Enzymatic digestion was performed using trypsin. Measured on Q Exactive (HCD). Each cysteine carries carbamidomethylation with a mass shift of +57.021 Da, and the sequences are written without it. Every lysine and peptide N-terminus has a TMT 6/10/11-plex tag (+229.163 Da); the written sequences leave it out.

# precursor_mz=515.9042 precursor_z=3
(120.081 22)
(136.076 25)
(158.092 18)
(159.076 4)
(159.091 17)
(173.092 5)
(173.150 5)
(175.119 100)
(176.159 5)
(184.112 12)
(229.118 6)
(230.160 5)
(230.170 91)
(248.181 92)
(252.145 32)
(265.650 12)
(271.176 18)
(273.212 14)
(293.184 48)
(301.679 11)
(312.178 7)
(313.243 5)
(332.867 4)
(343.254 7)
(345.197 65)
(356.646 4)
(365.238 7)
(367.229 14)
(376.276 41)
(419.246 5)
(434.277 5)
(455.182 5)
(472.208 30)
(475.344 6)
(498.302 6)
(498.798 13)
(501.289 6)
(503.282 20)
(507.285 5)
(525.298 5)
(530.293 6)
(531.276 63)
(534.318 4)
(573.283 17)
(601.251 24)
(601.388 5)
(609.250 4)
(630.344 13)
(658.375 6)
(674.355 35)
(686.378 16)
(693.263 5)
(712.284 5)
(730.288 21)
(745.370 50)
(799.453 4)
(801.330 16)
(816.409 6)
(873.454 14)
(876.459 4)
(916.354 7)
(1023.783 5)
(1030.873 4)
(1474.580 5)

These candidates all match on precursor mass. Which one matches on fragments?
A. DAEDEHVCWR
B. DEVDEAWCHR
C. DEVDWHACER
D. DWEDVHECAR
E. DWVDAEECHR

Answer: E, DWVDAEECHR. Match counts for b and y ions: 3 for A, 5 for B, 3 for C, 4 for D and 12 for E.

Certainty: 99%
Ions assigned:
mz,ion
175.119,y_1
230.170,intact tag
345.197,b_1
531.276,b_2
745.370,b_4
472.208,y_3
601.251,y_4
730.288,y_5
503.282,a_2
158.092,y_1-NH3
159.091,imm W
801.330,y_6
630.344,b_3
916.354,y_7
312.178,y_2
816.409,b_5
455.182,y_3-NH3
712.284,y_5-H2O
356.646,y_5-H2O^2